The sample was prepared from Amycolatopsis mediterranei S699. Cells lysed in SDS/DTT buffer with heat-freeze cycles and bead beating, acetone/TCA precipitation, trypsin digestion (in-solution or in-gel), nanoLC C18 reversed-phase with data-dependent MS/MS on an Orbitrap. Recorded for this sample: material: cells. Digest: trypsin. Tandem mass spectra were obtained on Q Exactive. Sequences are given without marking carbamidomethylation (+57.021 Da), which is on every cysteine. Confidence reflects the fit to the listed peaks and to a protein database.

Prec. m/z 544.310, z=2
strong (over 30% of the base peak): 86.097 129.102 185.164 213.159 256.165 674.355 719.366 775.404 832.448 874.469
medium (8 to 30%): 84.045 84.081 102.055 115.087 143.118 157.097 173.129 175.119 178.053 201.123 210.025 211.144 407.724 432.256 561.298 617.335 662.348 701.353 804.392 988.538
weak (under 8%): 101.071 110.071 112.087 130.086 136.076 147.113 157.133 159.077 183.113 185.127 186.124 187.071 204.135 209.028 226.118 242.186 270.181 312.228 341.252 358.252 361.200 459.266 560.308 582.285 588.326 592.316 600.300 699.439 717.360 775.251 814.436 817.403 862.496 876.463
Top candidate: VGVIGTEGTVR - 99%
Modifications: none
Chemical formula: C46H82N14O16
Calculated mass: 1086.6033 Da
Cleavages seen: 9 of 10
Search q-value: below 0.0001
From protein: Glutamate racemase (murI, A0A9R0P509)
Position in protein: 116-126
Protein's organism: Amycolatopsis mediterranei
Measured neutral mass: 1086.605 Da
Peaks accounted for: 175.12 is y1 +R; 432.26 is y4 +GTV; 561.30 is y5 +E; 662.35 is y6 +T; 719.37 is y7 +G; 832.45 is y8 +I; 988.54 is y10 +GV; 157.10 is b2 +VG; 256.17 is b3 +V; 814.44 is b9; 701.35 is y7-H2O; 407.72 is y8-H2O²⁺; 129.10 is a2; 159.08 is int(GT); 173.13 is int(TV-CO); 183.11 is int(TV-H2O); 187.07 is int(EG); 201.12 is int(TV); 270.18 is int(GVI); 84.05 is imm(E-H2O); 86.10 is imm(L/I); 102.06 is imm(E); 112.09 is imm(R-NH3)
Probable second peptide in the scan: VLVTGGTGGIGR (2+), giving 213.16 is b2; 312.23 is b3; 459.27 is y5; 617.34 is y7; 674.36 is y8; 775.40 is y9; 874.47 is y10